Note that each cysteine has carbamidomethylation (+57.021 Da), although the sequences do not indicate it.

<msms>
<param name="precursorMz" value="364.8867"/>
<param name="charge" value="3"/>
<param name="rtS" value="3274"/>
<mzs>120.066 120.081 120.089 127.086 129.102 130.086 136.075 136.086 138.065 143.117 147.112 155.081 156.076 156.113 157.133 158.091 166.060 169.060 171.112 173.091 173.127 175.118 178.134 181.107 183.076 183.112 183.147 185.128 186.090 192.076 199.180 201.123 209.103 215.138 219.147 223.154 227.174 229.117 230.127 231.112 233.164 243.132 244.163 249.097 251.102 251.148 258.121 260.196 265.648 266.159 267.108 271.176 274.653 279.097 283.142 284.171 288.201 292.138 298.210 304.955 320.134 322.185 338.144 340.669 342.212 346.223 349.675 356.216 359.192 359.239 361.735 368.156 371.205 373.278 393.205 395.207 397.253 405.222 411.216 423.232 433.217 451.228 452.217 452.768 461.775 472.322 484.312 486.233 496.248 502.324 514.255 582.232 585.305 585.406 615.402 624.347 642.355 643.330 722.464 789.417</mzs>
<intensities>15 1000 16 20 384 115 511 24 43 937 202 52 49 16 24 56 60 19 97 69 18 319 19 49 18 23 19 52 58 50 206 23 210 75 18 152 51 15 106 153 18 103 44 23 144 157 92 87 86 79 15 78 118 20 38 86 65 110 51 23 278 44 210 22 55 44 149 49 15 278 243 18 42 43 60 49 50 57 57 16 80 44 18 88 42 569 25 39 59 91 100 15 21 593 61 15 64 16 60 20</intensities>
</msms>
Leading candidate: GLEAHLIALR
Est. probability: 99%
Monoisotopic mass: 1091.6451 Da | Error: -6.3 ppm | Bonds covered: 8 of 9 | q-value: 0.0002 | From protein: N-alpha-acetyltransferase 25, NatB auxiliary subunit (Naa25, Q8BWZ3) | Protein positions: 910-919 | Organism: Mus musculus | Neutral mass: 1091.638 Da | Order not shown by the fragments: G1-L2
Fragment matches:
mz,ion
143.117,a2
158.091,y1-NH3
171.112,b2
175.118,y1
271.176,y2-NH3
288.201,y2
298.210,int LIA
320.134,int EAH-H2O
322.185,int AHL
338.144,int EAH
342.212,y3-NH3
359.239,y3
361.735,y6²⁺
397.253,y7²⁺
451.228,int LEAH
452.768,y8-H2O²⁺
461.775,y8²⁺
472.322,y4
585.406,y5
722.464,y6

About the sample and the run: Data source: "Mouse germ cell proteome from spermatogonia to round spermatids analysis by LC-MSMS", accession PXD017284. Sampled organism(s): Mus musculus. Recorded for this sample: material: male germ cells; fraction: fraction 4. Proteolysis was carried out with trypsin. Instrument = Q Exactive HF; fragmentation = HCD.